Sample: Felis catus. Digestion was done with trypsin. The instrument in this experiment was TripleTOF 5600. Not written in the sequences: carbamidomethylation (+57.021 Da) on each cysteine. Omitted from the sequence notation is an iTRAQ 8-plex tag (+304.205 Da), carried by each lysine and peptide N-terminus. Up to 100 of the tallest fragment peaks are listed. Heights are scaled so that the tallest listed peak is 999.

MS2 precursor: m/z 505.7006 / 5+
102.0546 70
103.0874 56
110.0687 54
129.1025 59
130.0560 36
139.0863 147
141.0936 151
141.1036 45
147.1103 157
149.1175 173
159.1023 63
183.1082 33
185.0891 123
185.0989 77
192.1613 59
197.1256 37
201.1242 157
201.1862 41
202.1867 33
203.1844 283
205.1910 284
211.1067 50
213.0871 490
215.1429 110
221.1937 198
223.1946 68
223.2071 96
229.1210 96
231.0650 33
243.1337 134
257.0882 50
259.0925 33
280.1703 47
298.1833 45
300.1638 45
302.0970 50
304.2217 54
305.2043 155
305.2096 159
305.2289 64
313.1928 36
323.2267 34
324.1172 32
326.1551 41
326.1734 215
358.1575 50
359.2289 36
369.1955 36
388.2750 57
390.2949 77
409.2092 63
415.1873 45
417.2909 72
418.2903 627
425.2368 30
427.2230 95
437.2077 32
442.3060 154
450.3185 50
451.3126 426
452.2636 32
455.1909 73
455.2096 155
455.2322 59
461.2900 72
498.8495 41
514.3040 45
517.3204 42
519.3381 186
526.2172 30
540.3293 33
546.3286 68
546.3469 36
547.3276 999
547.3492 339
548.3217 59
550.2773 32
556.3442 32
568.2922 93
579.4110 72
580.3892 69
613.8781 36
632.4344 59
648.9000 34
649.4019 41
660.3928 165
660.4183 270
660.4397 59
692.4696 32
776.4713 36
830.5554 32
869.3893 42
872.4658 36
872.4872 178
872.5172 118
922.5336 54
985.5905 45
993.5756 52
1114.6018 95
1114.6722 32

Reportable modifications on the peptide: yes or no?
No, none.

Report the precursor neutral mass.
2523.467 Da, obtained as 5 × (m/z − 1.00728).

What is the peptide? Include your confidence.
LEIPDLELADDLKK
Confidence in the match: confident, 99%

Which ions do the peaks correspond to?
  102.05 imm(E)
  302.10 internal-ADD
  305.21 tag ion
  358.16 internal-DLE
  390.29 a1
  418.29 b1
  442.31 y2^2
  451.31 y1
  455.21 internal-EIPD
  498.85 y3^2
  519.34 a2
  547.35 b2
  568.29 internal-PDLEL
  613.88 y5^2
  632.43 a3
  649.40 y6^2
  660.42 b3
  872.52 b5
  985.59 b6
  1114.60 b7

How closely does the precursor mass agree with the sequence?
Theoretical m/z = 505.7058, thus error = -10.3 ppm.

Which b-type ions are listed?
b1, b2, b3, b5, b6 and b7.

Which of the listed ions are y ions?
y1, y2, y3, y5 and y6.